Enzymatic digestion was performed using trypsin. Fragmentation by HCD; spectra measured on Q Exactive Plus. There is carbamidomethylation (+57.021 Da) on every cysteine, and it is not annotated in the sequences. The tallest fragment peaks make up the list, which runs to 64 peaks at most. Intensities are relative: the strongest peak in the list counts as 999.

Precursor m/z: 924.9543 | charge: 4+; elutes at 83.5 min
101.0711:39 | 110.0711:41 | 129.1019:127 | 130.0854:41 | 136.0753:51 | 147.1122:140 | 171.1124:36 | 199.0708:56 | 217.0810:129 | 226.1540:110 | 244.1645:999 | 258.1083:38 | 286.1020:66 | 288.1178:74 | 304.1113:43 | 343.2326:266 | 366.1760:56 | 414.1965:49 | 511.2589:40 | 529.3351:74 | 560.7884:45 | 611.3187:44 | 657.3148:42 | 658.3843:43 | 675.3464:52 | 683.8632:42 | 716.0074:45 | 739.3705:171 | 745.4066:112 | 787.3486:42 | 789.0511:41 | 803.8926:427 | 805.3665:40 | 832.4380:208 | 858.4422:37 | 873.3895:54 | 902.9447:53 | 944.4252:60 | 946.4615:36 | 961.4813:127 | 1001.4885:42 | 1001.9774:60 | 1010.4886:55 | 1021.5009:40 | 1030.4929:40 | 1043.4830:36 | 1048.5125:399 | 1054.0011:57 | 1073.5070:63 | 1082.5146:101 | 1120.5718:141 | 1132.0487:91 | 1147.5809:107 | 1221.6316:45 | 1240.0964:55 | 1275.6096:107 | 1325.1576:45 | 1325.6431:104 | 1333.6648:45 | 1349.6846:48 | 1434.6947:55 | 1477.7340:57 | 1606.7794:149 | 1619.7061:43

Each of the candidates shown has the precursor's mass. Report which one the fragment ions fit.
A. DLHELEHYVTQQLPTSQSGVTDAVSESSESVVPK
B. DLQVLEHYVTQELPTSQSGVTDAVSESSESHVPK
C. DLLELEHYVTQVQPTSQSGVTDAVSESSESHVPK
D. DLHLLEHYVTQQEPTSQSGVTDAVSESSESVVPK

Choice D (DLHLLEHYVTQQEPTSQSGVTDAVSESSESVVPK). In terms of matched b and y ions, the counts are 25 for A, 5 for B, 4 for C and 36 for D.

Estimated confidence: 99%
Ion assignments: y2 244.1645; b13++ 803.8926; y10 1048.5125; y3 343.2326; y8 832.4380; b12++ 739.3705; b13 1606.7794; b9 1120.5718; y1 147.1122; internal TD 217.0810; y9 961.4813; y1-H2O 129.1019; y7 745.4066; y2-H2O 226.1540; y11 1147.5809; b23++ 1275.6096; b19++ 1082.5146; b20++ 1132.0487; internal TDA 288.1178; y5 529.3351; internal SES-H2O 286.1020; y30+++ 1073.5070; b17-NH3++ 1001.9774; b12 1477.7340; b18++ 1054.0011; internal TD-H2O 199.0708; b3 366.1760; b17++ 1010.4886; y14 1434.6947; b22++ 1240.0964; b15++ 902.9447; b11++ 675.3464; imm Y 136.0753; internal PTSQ 414.1965; b11 1349.6846; b9++ 560.7884; b10 1221.6316; y13 1333.6648; b24++ 1325.1576; b10++ 611.3187; b30-NH3++ 1619.7061; y6 658.3843; internal SES 304.1113; b17-H2O++ 1001.4885; y1-NH3 130.0854; imm H 110.0711; b8 1021.5009; b8++ 511.2589; y10-H2O 1030.4929; imm Q 101.0711; internal QE 258.1083; b7 858.4422; b16++ 946.4615; internal AV 171.1124